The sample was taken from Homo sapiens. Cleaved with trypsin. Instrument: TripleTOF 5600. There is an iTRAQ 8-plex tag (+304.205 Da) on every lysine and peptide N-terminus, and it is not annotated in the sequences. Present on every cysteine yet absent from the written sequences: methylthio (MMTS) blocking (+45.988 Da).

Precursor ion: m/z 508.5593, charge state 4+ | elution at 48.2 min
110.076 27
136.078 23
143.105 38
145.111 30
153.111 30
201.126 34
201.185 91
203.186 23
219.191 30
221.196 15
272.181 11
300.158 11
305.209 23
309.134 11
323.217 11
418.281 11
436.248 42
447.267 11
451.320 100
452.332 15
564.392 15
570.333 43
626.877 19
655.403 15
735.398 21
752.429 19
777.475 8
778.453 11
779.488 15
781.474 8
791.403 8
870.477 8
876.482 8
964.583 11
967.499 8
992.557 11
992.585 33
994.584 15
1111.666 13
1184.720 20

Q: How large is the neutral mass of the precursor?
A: Mass (neutral) 2030.208 Da, computed as (m/z − 1.00728) × 4.

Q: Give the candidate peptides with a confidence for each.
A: RSFTPVFLGSALK
How sure: 99%

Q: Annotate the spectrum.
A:
* 447.27 = b5++
* 451.32 = y1
* 564.39 = y2
* 570.33 = b7++
* 626.88 = b8++
* 778.45 = b4-H2O
* 779.49 = y5
* 876.48 = b5-NH3
* 992.59 = b6

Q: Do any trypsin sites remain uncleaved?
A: Cleavage was missed after R1, for a total of 1.